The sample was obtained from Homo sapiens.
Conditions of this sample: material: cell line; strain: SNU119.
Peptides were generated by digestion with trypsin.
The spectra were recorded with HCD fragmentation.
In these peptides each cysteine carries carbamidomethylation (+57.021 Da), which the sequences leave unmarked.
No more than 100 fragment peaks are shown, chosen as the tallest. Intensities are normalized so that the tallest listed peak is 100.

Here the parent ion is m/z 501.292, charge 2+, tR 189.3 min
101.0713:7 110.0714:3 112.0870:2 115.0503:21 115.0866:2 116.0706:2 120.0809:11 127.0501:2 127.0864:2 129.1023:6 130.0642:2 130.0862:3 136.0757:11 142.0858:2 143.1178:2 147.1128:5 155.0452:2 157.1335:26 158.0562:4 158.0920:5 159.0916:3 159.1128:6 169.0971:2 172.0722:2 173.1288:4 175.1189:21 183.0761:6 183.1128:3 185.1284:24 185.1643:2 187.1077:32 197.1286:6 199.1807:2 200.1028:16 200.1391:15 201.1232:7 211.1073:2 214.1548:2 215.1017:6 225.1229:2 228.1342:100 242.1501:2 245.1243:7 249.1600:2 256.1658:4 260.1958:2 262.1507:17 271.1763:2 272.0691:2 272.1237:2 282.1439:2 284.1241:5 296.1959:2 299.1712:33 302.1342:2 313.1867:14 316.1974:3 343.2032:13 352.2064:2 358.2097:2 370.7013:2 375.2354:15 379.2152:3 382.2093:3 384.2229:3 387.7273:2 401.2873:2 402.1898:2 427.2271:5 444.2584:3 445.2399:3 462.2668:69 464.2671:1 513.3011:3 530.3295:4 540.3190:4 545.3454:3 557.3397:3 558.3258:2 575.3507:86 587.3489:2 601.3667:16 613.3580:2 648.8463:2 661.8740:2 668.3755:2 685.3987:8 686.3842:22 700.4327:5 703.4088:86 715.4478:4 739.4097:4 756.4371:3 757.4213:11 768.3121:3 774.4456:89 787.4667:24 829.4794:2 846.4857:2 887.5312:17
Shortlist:
1. (carb)-ALAQLSLSR | almost certain
Molecular formula: C42H76N14O14; Intensity explained: 76%; Bonds covered: 8 of 8; Organism: Homo sapiens; Observed mass: 1000.569 Da; Order not fixed by the main ion series: none
Identified fragments: 101.0713 [imm Q], 112.0870 [imm R-NH3], 115.0503 [b1], 157.1335 [internal LA-CO], 158.0920 [y1-NH3], 173.1288 [internal LS-CO], 175.1189 [y1], 183.1128 [internal LS-H2O], 185.1284 [internal LA], 200.1028 [internal AQ], 200.1391 [a2], 201.1232 [internal LS], 214.1548 [internal QL-CO], 228.1342 [b2], 242.1501 [internal QL], 245.1243 [y2-NH3], 262.1507 [y2], 271.1763 [a3], 299.1712 [b3], 313.1867 [internal LAQ], 343.2032 [y6-H2O(2+)], 352.2064 [y6(2+)], 358.2097 [y3-NH3], 375.2354 [y3], 379.2152 [y7-NH3(2+)], 387.7273 [y7(2+)], 427.2271 [b4], 444.2584 [y4-H2O], 445.2399 [y4-NH3], 462.2668 [y4], 540.3190 [b5], 557.3397 [y5-H2O], 558.3258 [y5-NH3], 575.3507 [y5], 685.3987 [y6-H2O], 686.3842 [y6-NH3], 703.4088 [y6], 756.4371 [y7-H2O], 757.4213 [y7-NH3], 774.4456 [y7], 887.5312 [y8]